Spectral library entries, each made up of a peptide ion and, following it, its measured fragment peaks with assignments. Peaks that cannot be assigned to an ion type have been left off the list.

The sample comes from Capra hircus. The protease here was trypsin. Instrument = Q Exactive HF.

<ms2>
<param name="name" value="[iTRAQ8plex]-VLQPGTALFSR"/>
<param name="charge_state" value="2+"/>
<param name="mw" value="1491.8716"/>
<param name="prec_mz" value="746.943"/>
<mass>1089.609 976.517 959.495 848.461 831.445 751.417 645.415 593.341 517.365 440.251 409.220 404.278 392.190 376.283 327.167 256.128 245.126 238.119 175.119 158.092 112.087 101.071</mass>
<relInt>95 29 17 100 28 8 30 13 31 16 7 99 8 22 20 8 13 8 40 6 7 9</relInt>
<assignment>"y10" "y9" "y9-NH3" "y8" "y8-NH3" "y7" "b3" "y5" "b2" "PGTAL internal" "y3" "b1" "y3-NH3" "a1" "PGTA internal" "PGT internal" "y2-NH3" "PGT-H2O internal" "y1" "y1-NH3" "immonium R-NH3" "immonium Q"</assignment>
</ms2>
Estimated probability: 99%

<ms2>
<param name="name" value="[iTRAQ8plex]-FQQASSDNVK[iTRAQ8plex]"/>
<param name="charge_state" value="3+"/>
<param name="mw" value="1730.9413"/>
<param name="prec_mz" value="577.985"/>
<mass>1068.520 866.471 849.461 779.433 708.394 691.366 680.398 664.421 580.334 552.337 550.391 452.274 451.315 424.282 101.071</mass>
<relInt>6 8 5 19 37 6 8 11 56 11 11 89 100 14 58</relInt>
<assignment>"b7" "b5" "y5-NH3" "b4" "b3" "b3-NH3" "a3" "y3" "b2" "a2" "y2" "b1" "y1" "a1" "immonium Q"</assignment>
</ms2>
Estimated probability: 99%